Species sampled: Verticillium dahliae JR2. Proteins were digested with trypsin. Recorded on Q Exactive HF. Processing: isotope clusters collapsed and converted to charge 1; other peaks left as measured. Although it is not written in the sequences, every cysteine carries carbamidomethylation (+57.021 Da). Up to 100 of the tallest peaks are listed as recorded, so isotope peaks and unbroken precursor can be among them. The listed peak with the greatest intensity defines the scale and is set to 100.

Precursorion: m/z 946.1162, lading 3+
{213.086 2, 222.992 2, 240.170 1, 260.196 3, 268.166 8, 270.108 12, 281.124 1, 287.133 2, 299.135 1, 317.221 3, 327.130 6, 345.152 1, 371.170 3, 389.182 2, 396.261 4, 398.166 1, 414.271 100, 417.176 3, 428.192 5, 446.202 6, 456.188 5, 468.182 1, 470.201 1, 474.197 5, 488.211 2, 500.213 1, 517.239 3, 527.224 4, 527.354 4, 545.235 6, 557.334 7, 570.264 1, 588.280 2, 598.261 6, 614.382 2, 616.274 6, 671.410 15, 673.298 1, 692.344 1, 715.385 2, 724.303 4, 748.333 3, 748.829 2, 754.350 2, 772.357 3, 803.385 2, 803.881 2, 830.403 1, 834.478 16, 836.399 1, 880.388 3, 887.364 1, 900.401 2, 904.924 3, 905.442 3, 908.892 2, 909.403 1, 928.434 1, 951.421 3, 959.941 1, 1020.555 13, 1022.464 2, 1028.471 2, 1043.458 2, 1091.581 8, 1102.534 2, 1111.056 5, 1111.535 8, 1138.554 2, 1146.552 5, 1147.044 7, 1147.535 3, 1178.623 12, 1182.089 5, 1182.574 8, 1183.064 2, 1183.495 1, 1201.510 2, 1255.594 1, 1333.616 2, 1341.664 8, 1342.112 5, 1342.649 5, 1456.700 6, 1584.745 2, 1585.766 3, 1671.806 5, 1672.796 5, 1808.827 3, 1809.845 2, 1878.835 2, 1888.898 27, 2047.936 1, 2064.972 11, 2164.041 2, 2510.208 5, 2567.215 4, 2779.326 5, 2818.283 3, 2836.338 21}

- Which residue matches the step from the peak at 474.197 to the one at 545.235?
  The gap comes to 71.038. The residue that fits is alanine (A), residue mass 71.037.

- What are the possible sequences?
  GPN(deam)GFAAGVGAQHSQDYSAWYGSIPGLK
Est. probability: 95%

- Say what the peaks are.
  260.196 y(2)+, 317.221 y(3)+, 414.271 y(4)+, 527.354 y(5)+, 614.382 y(6)+, 671.410 y(7)+, 834.478 y(8)+, 1020.555 y(9)+, 1091.581 y(10)+, 1178.623 y(11)+, 1341.664 y(12)+, 1456.700 y(13)+, 1584.745 y(14)+, 1671.806 y(15)+, 836.399 y(15)++, 1808.827 y(16)+, 904.924 y(16)++, 2064.972 y(19)+, 2164.041 y(20)+, 1111.056 y(21)++, 1146.552 y(22)++, 1182.089 y(23)++, 2510.208 y(24)+, 1255.594 y(24)++, 2567.215 y(25)+, 2779.326 y(27)+, 270.108 b(3)+, 327.130 b(4)+, 474.197 b(5)+, 545.235 b(6)+, 616.274 b(7)+, 673.298 b(8)+, 772.357 b(9)+, 1028.471 b(12)+, 748.333 b(16)++, 908.892 b(19)++, 396.261 y(4)-H2O+, 959.941 y(17)-H2O++, 2047.936 y(19)-NH3+, 1102.534 y(21)-NH3++, 456.188 b(5)-H2O+, 527.224 b(6)-H2O+, 598.261 b(7)-H2O+, 754.350 b(9)-H2O+, 900.401 b(19)-NH3++, 299.135 a(4)+, 446.202 a(5)+, 517.239 a(6)+, 588.280 a(7)+, 2836.338 prec+, 213.086 int(PN(deam)), 268.166 int(IPG), 345.152 int(SAW), 417.176 int(PN(deam)GF), 468.182 int(HSQD), 488.211 int(PN(deam)GFA), 748.829 b(16)++ 13C, 1672.796 y(15)+ 13C, 1809.845 y(16)+ 13C

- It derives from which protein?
  Pyruvate dehydrogenase E1 component subunit beta (BJF96_g3642, A0A2J8DTF1), residues 165 to 192.

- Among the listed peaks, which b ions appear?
  b3, b4, b5, b6, b7, b8, b9, b12, b16 and b19.